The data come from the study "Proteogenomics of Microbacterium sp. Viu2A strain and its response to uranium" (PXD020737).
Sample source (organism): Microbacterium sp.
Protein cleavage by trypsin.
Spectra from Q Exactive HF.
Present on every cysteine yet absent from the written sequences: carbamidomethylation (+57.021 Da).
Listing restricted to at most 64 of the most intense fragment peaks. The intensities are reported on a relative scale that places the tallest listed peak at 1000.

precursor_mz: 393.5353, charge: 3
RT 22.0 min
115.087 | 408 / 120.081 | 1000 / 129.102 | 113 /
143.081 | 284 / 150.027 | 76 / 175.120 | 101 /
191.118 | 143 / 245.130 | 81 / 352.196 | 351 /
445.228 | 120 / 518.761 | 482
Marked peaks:
175.120,y1 +R
352.196,y6^2
445.228,y8^2 +AD
518.761,y9^2 +F
143.081,b2 +AA
115.087,a2
120.081,F immonium
Assignment: AAFADAETARR (prob. 0.90)
Modified residues: none
Elemental formula: C49H79N17O17
Monoisotopic mass: 1177.5840 Da
Precursor mass error: +0.1 ppm
Backbone bonds with an ion: 4 of 10
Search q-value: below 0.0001
Precursor neutral mass: 1177.584 Da
Order not fixed by the main ion series: A4-D5, A6-R10